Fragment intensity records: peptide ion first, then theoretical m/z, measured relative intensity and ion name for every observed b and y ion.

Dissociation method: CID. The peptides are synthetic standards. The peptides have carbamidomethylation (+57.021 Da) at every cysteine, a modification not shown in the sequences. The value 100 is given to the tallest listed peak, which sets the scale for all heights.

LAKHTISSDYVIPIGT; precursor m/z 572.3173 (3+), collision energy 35
177.087 = 2 (y2), 185.128 = 1 (b2), 276.169 = 1 (b5^2), 290.171 = 1 (y3), 313.223 = 1 (b3), 332.711 = 5 (b6^2), 376.227 = 3 (b7^2), 387.224 = 18 (y4), 419.743 = 3 (b8^2), 450.282 = 1 (b4),
477.256 = 21 (b9^2), 500.308 = 3 (y5), 551.330 = 9 (b5), 558.788 = 12 (b10^2), 599.376 = 2 (y6), 608.322 = 22 (b11^2), 664.864 = 54 (b12^2), 713.390 = 15 (b13^2), 751.446 = 3 (b7), 762.440 = 2 (y7),
765.912 = 2 (y14^2), 769.932 = 100 (b14^2), 798.443 = 40 (b15^2), 801.430 = 1 (y15^2), 838.478 = 1 (b8), 877.467 = 1 (y8), 953.505 = 2 (b9), 964.499 = 1 (y9), 1051.531 = 1 (y10), 1116.568 = 1 (b10),
1164.615 = 1 (y11), 1215.637 = 1 (b11), 1328.721 = 1 (b12), 1425.774 = 1 (b13)

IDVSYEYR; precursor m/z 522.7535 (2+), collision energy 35
175.119 = 1 (y1), 229.118 = 39 (b2), 315.648 = 1 (y4^2), 328.187 = 22 (b3), 338.182 = 13 (y2), 359.164 = 1 (y5^2), 408.698 = 12 (y6^2), 415.219 = 13 (b4), 466.211 = 1 (y7^2), 467.225 = 18 (y3),
578.282 = 7 (b5), 630.288 = 42 (y4), 707.325 = 5 (b6), 717.320 = 90 (y5), 816.389 = 100 (y6), 870.388 = 2 (b7), 931.416 = 16 (y7)

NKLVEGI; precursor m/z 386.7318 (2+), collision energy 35
132.102 = 14 (y1), 189.123 = 39 (y2), 228.152 = 1 (b4^2), 243.145 = 45 (b2), 292.674 = 1 (b5^2), 318.166 = 66 (y3), 321.184 = 9 (b6^2), 329.710 = 8 (y6^2), 356.229 = 11 (b3), 417.234 = 13 (y4),
455.298 = 95 (b4), 530.318 = 100 (y5), 584.340 = 68 (b5), 641.362 = 41 (b6), 658.413 = 5 (y6)

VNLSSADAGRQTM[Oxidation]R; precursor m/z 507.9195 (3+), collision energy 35
175.119 = 1 (y1), 212.105 = 1 (y3^2), 214.119 = 17 (b2), 276.134 = 1 (y4^2), 322.154 = 1 (y2), 327.203 = 7 (b3), 354.185 = 1 (y5^2), 382.695 = 1 (y6^2), 414.235 = 2 (b4), 418.214 = 7 (y7^2),
423.202 = 1 (y3), 475.727 = 3 (y8^2), 511.246 = 1 (y9^2), 550.278 = 1 (b11^2), 551.261 = 1 (y4), 554.762 = 27 (y10^2), 572.304 = 1 (b6), 598.278 = 69 (y11^2), 654.820 = 100 (y12^2), 674.320 = 1 (b13^2),
687.331 = 1 (b7), 711.841 = 21 (y13^2), 764.383 = 1 (y6), 835.420 = 1 (y7)

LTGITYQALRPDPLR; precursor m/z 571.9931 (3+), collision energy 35
175.119 = 1 (y1), 193.132 = 1 (y3^2), 215.139 = 8 (b2), 272.160 = 2 (b3), 288.203 = 1 (y2), 299.171 = 1 (y5^2), 377.222 = 6 (y6^2), 385.245 = 12 (b4), 385.256 = 12 (y3), 433.764 = 2 (y7^2),
469.283 = 2 (y8^2), 486.292 = 2 (b5), 533.312 = 3 (y9^2), 559.322 = 14 (b10^2), 597.336 = 8 (y5), 607.848 = 1 (b11^2), 614.844 = 14 (y10^2), 649.356 = 1 (b6), 665.362 = 53 (b12^2), 665.367 = 53 (y11^2),
713.888 = 1 (b13^2), 721.909 = 6 (y12^2), 750.420 = 100 (y13^2), 753.437 = 1 (y6), 770.430 = 1 (b14^2), 777.414 = 1 (b7), 800.944 = 15 (y14^2), 848.451 = 1 (b8), 866.521 = 1 (y7), 937.558 = 1 (y8),
961.535 = 1 (b9), 1117.636 = 1 (b10), 1228.680 = 1 (y10)

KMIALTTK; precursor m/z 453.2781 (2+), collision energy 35
147.113 = 1 (y1), 222.636 = 1 (b4^2), 248.160 = 3 (y2), 260.143 = 4 (b2), 279.178 = 1 (b5^2), 323.710 = 1 (y6^2), 329.701 = 1 (b6^2), 349.208 = 6 (y3), 373.227 = 4 (b3), 380.225 = 1 (b7^2),
389.231 = 1 (y7^2), 444.264 = 18 (b4), 462.292 = 3 (y4), 533.329 = 18 (y5), 557.348 = 5 (b5), 646.413 = 61 (y6), 658.396 = 2 (b6), 759.443 = 8 (b7), 777.454 = 100 (y7)

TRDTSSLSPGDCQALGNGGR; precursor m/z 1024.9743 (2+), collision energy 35
289.162 = 1 (y3), 373.183 = 7 (b3), 403.205 = 1 (y4), 460.226 = 3 (y5), 474.231 = 1 (b4), 501.746 = 1 (b10^2), 524.235 = 1 (y10^2), 559.260 = 1 (b11^2), 561.263 = 1 (b5), 573.310 = 2 (y6),
601.273 = 1 (y12^2), 639.275 = 1 (b12^2), 644.347 = 2 (y7), 648.295 = 2 (b6), 701.331 = 1 (y14^2), 703.304 = 1 (b13^2), 761.379 = 5 (b7), 772.406 = 2 (y8), 788.363 = 1 (y16^2), 795.365 = 1 (b15^2),
848.411 = 11 (b8), 896.400 = 2 (y18^2), 909.408 = 2 (b18^2), 932.437 = 100 (y9), 945.464 = 1 (b9), 974.451 = 2 (y19^2), 1047.464 = 3 (y10), 1104.485 = 3 (y11), 1117.512 = 83 (b11), 1201.538 = 21 (y12),
1277.543 = 1 (b12), 1288.570 = 11 (y13), 1401.654 = 3 (y14), 1405.601 = 1 (b13), 1476.638 = 2 (b14), 1488.686 = 3 (y15), 1575.718 = 2 (y16), 1589.722 = 2 (b15), 1646.744 = 2 (b16), 1676.766 = 10 (y17),
1791.793 = 2 (y18), 1874.830 = 1 (b19)